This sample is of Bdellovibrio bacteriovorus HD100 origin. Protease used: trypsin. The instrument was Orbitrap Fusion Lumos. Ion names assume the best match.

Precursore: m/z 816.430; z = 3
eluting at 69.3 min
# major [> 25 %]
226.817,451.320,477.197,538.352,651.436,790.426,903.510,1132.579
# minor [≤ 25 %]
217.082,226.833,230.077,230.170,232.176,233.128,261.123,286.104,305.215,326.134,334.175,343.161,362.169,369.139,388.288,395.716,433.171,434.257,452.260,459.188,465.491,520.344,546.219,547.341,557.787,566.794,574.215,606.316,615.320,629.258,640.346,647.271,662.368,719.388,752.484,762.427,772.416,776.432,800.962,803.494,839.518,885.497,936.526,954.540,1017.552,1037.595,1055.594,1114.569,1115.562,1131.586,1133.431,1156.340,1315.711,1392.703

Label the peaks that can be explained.
internal-TD (217.082); internal-ND (230.077); internal-PY-CO (233.128); internal-PY (261.123); whole tag (305.215); internal-LND (343.161); internal-PYT (362.169); b1 (434.257); y1 (451.320); internal-DPYT (477.197); y2-H2O (520.344); y2 (538.352); b2 (547.341); y3 (651.436); b3 (662.368); b4 (719.388); y4 (752.484); a5 (762.427); b5-H2O (772.416); b5 (790.426); y5 (839.518); b6-H2O (885.497); b6 (903.510); y6-H2O (936.526); y6 (954.540); b7 (1017.552); y7 (1055.594); b8-H2O (1114.569); b8-NH3 (1115.562); b8 (1132.579); y9 (1315.711); b10 (1392.703)

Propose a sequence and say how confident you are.
1) [TMTpro]-EIDGALNDPYTDSTLSK[TMTpro] (99%)

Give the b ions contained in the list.
b1, b2, b3, b4, b5, b6, b7, b8 and b10.

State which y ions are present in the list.
y1, y2, y3, y4, y5, y6, y7 and y9.